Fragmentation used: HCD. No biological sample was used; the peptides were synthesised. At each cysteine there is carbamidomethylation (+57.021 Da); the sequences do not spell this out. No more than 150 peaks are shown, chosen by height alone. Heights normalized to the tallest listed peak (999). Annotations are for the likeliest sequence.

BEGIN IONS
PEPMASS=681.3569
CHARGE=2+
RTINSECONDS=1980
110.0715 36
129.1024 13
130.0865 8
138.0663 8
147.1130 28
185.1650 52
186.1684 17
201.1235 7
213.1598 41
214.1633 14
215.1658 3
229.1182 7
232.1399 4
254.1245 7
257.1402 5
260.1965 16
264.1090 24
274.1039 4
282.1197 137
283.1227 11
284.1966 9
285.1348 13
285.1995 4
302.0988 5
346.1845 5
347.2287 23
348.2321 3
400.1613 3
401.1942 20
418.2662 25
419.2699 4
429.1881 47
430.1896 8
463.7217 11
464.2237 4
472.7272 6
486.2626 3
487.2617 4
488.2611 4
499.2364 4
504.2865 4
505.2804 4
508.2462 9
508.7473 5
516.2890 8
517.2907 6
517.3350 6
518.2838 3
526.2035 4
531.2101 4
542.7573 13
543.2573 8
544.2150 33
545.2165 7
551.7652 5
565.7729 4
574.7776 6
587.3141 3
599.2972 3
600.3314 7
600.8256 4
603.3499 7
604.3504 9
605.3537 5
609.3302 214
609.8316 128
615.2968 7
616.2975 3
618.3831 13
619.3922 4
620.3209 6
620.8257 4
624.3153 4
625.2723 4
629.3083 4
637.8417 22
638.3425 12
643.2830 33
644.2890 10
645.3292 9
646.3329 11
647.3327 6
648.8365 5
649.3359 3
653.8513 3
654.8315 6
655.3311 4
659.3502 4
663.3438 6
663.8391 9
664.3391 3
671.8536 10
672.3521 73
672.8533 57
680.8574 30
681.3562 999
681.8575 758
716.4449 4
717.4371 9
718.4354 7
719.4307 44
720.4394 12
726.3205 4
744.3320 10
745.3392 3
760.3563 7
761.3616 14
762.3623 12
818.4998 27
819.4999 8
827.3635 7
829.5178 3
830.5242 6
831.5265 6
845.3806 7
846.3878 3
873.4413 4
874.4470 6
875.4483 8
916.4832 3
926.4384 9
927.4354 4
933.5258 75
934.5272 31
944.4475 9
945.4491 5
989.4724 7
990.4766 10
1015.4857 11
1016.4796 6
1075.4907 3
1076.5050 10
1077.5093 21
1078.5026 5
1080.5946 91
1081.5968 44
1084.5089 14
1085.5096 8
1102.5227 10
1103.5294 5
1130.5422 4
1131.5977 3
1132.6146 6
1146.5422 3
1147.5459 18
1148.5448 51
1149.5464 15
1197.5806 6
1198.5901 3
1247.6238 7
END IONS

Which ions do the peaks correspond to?
  110.0715 immonium H
  129.1024 y1-H2O
  130.0865 y1-NH3
  147.1130 y1
  201.1235 int. VT
  254.1245 a3
  257.1402 int. HF-CO
  260.1965 y2
  264.1090 b3-H2O
  282.1197 b3
  283.1227 b3 iso1
  285.1348 int. HF
  347.2287 y3
  348.2321 y3 iso1
  400.1613 int. HFD
  401.1942 a4
  418.2662 y4
  419.2699 y4 iso1
  429.1881 b4
  430.1896 b4 iso1
  463.7217 b9-H2O²⁺
  464.2237 b9-H2O²⁺ iso1
  472.7272 b9²⁺
  499.2364 b10-H2O²⁺
  508.2462 b10²⁺
  508.7473 b10²⁺ iso1
  517.3350 y5
  526.2035 b5-H2O
  542.7573 b11-H2O²⁺
  543.2573 b11-H2O²⁺ iso1
  544.2150 b5
  545.2165 b5 iso1
  551.7652 b11²⁺
  599.2972 b12-H2O²⁺
  609.3302 y11²⁺
  609.8316 y11²⁺ iso1
  618.3831 y6
  619.3922 y6 iso1
  625.2723 b6-H2O
  637.8417 y12²⁺
  638.3425 y12²⁺ iso1
  643.2830 b6
  644.2890 b6 iso1
  672.3521 precursor-H2O²⁺
  672.8533 precursor-H2O²⁺ iso1
  681.3562 precursor²⁺
  681.8575 precursor²⁺ iso1
  719.4307 y7
  720.4394 y7 iso1
  726.3205 b7-H2O
  744.3320 b7
  745.3392 b7 iso1
  818.4998 y8
  819.4999 y8 iso1
  827.3635 b8-H2O
  845.3806 b8
  846.3878 b8 iso1
  926.4384 b9-H2O
  927.4354 b9-H2O iso1
  933.5258 y9
  934.5272 y9 iso1
  944.4475 b9
  945.4491 b9 iso1
  1015.4857 b10
  1080.5946 y10
  1081.5968 y10 iso1
  1084.5089 b11-H2O
  1085.5096 b11-H2O iso1
  1102.5227 b11
  1103.5294 b11 iso1
  1197.5806 b12-H2O
  1198.5901 b12-H2O iso1

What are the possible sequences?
{"SGHFDVTTVASIK": "99%"}
Probable co-eluting peptide: LVASDLDEGLNGR (2+), giving b2 213.1598, y2 232.1399, b3 284.1966, y3 346.1845, y5 516.2890, y6 645.3292, y7 760.3563, y8 873.4413, y11 1146.5422